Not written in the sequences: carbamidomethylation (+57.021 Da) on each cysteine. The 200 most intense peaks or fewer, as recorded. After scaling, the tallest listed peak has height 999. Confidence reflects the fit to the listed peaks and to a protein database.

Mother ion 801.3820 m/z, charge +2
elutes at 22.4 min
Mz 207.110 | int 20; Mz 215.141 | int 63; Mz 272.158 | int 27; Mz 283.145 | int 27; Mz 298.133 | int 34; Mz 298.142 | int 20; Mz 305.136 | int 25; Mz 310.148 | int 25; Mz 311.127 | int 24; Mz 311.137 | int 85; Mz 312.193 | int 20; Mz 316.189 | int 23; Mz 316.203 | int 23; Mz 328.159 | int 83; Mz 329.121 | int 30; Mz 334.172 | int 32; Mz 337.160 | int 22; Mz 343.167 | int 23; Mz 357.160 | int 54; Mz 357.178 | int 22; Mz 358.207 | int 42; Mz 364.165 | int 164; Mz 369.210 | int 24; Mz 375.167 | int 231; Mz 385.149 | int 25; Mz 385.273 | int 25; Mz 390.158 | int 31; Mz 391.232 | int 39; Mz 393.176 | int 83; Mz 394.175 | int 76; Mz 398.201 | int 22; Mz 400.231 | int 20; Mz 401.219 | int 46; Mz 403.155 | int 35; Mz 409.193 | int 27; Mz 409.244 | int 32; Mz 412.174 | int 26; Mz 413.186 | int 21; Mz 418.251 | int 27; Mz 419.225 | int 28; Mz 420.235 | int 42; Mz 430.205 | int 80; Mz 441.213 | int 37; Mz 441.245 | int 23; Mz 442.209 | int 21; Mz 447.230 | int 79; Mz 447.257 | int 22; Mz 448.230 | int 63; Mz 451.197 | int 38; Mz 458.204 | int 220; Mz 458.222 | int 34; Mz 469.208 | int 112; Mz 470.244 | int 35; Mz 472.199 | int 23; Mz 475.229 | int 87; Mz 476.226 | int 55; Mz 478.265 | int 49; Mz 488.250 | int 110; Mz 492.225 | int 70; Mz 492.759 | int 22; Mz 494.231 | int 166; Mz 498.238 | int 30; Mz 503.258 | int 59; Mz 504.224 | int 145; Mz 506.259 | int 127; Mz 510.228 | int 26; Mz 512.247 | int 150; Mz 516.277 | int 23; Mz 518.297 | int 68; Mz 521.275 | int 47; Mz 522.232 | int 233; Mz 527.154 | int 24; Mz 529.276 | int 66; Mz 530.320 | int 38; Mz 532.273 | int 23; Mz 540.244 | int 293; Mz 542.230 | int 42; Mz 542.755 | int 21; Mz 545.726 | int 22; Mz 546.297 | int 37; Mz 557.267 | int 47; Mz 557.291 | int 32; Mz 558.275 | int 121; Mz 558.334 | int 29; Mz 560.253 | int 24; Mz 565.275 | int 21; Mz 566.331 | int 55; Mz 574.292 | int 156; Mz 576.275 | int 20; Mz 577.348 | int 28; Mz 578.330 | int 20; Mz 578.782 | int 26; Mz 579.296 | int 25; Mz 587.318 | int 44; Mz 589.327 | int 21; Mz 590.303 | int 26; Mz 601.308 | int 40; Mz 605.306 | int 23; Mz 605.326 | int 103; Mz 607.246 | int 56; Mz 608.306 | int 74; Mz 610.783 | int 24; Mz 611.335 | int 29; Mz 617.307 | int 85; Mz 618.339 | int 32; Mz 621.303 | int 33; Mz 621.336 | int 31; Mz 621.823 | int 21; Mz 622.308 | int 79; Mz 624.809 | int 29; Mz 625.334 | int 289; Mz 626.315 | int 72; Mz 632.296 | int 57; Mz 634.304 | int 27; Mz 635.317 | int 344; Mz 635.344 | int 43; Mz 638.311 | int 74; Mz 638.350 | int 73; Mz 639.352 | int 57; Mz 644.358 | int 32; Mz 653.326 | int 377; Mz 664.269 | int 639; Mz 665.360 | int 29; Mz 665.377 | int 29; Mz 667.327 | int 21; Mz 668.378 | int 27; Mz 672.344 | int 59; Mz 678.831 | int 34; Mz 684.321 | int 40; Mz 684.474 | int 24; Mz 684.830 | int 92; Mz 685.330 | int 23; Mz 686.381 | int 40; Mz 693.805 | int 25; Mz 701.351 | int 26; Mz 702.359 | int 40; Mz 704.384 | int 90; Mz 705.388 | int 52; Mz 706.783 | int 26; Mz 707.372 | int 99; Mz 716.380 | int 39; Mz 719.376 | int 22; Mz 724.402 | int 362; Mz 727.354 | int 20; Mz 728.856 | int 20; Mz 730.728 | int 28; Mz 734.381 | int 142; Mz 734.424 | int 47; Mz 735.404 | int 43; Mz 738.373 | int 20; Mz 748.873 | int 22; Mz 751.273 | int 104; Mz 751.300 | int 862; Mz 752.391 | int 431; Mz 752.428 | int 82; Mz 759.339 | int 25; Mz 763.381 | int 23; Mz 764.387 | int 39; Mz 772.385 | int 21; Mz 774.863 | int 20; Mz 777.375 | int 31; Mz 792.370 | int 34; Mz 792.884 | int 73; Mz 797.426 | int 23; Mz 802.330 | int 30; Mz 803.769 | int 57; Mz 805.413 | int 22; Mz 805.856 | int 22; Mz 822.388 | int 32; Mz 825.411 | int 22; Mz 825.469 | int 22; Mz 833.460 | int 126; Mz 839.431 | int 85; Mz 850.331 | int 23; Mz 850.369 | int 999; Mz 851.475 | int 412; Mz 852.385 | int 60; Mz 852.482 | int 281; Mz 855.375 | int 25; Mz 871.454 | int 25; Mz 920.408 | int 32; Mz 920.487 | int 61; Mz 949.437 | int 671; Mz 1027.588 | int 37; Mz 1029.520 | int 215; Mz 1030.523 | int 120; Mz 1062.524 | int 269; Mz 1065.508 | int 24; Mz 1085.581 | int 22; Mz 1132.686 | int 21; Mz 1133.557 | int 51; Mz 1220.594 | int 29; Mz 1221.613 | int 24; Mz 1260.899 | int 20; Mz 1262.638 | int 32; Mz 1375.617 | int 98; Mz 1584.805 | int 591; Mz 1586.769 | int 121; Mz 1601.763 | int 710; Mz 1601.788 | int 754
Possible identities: {"FSFSALVVSGDMEGR": "99%"}
Modifications: none
Chemical formula: C70H108N18O23S
Calculated mass: 1600.7555 Da
Error: -3.8 ppm
Share of listed intensity explained: 49%
Backbone bonds with an ion: 9 of 14
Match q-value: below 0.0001
From protein: Small ribosomal subunit protein uS5 (rpsE, B2UQM7)
Protein positions: 27-41
Taxon: Akkermansia muciniphila
Residues whose order the peaks leave open: F1-F3, M12-R15
Fragment assignments: 207.110 [a2]; 272.158 [internal SAL]; 343.167 [y3-18]; 364.165 [b3-18]; 393.176 [internal SFSA]; 419.225 [internal FSAL]; 441.213 [a4]; 451.197 [b4-18]; 469.208 [b4]; 475.229 [y9(2+)]; 492.225 [y4]; 512.247 [a5]; 522.232 [b5-18]; 540.244 [b5]; 558.275 [y11-18(2+)]; 607.246 [y5]; 625.334 [a6]; 635.317 [b6-18]; 653.326 [b6]; 664.269 [y6]; 724.402 [a7]; 734.381 [b7-18]; 751.300 [y7]; 752.391 [b7]; 792.370 [parent-18(2+)]; 833.460 [b8-18]; 850.369 [y8]; 851.475 [b8]; 852.482 [b8 isotope]; 920.487 [b9-18]; 949.437 [y9]; 1062.524 [y10]; 1133.557 [y11]; 1220.594 [y12]; 1601.763 [parent]

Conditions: organism=Akkermansia muciniphila ATCC BAA-835. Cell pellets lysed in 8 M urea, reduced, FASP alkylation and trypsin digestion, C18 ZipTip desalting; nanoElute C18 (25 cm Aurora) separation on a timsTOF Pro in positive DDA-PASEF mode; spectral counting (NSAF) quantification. Sample details: strain: ATCC BAA-835; treatment: monoculture; medium: BHI base medium; material: cell pellet; time: 24 h. The protease used was trypsin. The instrument in this experiment was timsTOF Pro.